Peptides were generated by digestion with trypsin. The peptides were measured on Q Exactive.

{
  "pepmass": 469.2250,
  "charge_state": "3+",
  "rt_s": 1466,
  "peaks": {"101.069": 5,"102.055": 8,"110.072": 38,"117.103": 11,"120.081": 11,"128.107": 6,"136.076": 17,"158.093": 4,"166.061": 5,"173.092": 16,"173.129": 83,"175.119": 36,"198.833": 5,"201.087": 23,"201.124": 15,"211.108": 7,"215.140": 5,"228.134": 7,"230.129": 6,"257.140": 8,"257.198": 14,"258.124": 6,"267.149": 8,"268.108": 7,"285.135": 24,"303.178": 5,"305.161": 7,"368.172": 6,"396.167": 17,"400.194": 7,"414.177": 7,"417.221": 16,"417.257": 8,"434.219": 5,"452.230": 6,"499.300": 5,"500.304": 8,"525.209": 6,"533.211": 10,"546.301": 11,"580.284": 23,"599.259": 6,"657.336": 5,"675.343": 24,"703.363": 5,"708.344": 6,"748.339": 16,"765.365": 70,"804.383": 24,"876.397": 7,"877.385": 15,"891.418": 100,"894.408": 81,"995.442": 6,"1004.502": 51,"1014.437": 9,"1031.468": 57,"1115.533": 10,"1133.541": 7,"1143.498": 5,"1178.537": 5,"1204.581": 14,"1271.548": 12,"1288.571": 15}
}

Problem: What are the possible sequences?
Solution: VQFHEGQYNQR
Certainty: secure

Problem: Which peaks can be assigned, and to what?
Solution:
102.055  imm(E)
110.072  imm(H)
120.081  imm(F)
136.076  imm(Y)
158.093  y1-NH3
175.119  y1
211.108  b2-NH3
228.134  b2
257.140  internal FH-CO
285.135  internal FH
303.178  y2
396.167  internal FHE-H2O
400.194  y3-NH3
414.177  internal FHE
417.221  y3
580.284  y4
708.344  y5
748.339  y6-NH3
765.365  y6
876.397  y7-H2O
877.385  y7-NH3
894.408  y7
1014.437  y8-NH3
1031.468  y8
1178.537  y9
Another precursor seems to contribute: TVAELSEEEKNR (3+), giving b2 201.124, y3 417.257, y4 546.301, y5 675.343, y6 804.383, y7 891.418, y8 1004.502, y9 1133.541, y10 1204.581